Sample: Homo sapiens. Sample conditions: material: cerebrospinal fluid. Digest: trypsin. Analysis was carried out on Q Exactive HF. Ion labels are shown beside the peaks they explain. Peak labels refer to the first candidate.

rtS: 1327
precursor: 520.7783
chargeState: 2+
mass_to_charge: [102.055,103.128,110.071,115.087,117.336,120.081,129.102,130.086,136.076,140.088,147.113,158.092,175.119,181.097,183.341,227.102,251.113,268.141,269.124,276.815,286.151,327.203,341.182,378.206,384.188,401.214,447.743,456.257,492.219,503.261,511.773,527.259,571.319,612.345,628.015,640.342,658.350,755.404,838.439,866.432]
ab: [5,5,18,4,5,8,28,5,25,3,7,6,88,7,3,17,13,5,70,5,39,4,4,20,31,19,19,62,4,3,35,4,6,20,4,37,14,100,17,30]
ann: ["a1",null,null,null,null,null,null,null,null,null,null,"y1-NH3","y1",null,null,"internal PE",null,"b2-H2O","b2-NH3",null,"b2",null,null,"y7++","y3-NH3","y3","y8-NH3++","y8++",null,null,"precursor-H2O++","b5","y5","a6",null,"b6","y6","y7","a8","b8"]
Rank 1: ERPSGIPER
Estimated probability: 99%
Molecular formula: C43H73N15O15
Theoretical neutral mass: 1039.5411 Da
Bonds covered: 7 of 8
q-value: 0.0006
Measured neutral mass: 1039.542 Da